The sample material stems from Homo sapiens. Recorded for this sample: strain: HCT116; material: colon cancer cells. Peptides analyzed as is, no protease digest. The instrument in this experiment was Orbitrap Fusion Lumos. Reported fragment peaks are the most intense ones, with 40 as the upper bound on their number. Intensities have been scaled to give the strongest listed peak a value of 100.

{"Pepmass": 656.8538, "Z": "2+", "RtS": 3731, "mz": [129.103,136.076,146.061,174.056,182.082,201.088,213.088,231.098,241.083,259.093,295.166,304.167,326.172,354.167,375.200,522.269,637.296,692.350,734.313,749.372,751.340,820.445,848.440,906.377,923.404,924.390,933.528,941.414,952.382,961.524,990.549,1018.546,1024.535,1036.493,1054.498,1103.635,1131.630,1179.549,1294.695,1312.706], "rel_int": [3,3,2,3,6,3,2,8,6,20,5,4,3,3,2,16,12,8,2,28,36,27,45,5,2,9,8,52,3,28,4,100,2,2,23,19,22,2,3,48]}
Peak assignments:
m/z 136.076: immonium Y
m/z 182.082: y1
m/z 213.088: b2
m/z 295.166: y2
m/z 692.350: b6
m/z 749.372: b7
m/z 820.445: a8
m/z 848.440: b8
m/z 933.528: a9
m/z 961.524: b9
m/z 990.549: a10
m/z 1018.546: b10
m/z 1103.635: a11
m/z 1131.630: b11
m/z 1312.706: p
Candidate: (-17.03)-QTVRSHGVLGLY
Est. probability: 99%
Other candidates: nothing close
Molecular formula: C59H93N17O17
Monoisotopic mass: 1311.6935 Da
Error: -0.4 ppm
Share of listed intensity explained: 61%
Cleavages seen: 7 of 11
Residues whose order the peaks leave open: Q1-T2, V3-H6